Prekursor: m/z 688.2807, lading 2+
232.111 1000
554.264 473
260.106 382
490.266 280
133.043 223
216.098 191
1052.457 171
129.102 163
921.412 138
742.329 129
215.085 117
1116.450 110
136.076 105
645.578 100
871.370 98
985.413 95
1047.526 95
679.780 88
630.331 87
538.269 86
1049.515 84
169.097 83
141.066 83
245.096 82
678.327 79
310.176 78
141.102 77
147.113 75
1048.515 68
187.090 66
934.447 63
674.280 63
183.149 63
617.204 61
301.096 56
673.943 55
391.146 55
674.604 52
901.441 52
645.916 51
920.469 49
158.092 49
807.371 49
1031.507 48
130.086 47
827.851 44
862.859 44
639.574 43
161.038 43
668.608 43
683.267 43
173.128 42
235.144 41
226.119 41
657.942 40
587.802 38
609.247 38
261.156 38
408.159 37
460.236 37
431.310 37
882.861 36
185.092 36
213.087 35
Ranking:
1. C[Carbamidomethyl]VMNEGMPM[Oxidation]YK: leaning
2. C[Carbamidomethyl]VMNEGM[Oxidation]PMYK: doubtful
Same sequence; the site is what is uncertain.
Species: Trichoplusia ni
Precursor neutral mass: 1374.547 Da
Peak annotations, assuming the first:
| m/z | ion |
|---|---|
| 129.102 | y1-H2O |
| 130.086 | y1-NH3 |
| 133.043 | a1 |
| 136.076 | Imm-Y |
| 147.113 | y1 |
| 232.111 | a2 |
| 245.096 | internal-PM[Oxidation] |
| 260.106 | b2 |
| 310.176 | y2 |
| 391.146 | b3 |
| 408.159 | internal-PM[Oxidation]Y |
| 490.266 | y4-CH4SO |
| 554.264 | y4 |
| 617.204 | b5-NH3 |
| 678.327 | y6-CH4SO |
| 742.329 | y6 |
| 807.371 | y7-CH4SO |
| 871.370 | y7 |
| 921.412 | y8-CH4SO |
| 985.413 | y8 |
| 1052.457 | y9-CH4SO |
| 1116.450 | y9 |

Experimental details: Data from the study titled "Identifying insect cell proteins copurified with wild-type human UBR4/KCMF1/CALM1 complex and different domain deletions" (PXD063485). Source species: Trichoplusia ni. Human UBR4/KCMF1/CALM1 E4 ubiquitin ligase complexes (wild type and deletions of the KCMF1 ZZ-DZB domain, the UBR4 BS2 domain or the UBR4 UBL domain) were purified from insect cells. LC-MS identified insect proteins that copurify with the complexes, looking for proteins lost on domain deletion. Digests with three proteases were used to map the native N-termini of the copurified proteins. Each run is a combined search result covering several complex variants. Proteolytic enzyme: trypsin. Acquisition: HCD on Orbitrap Exploris 480.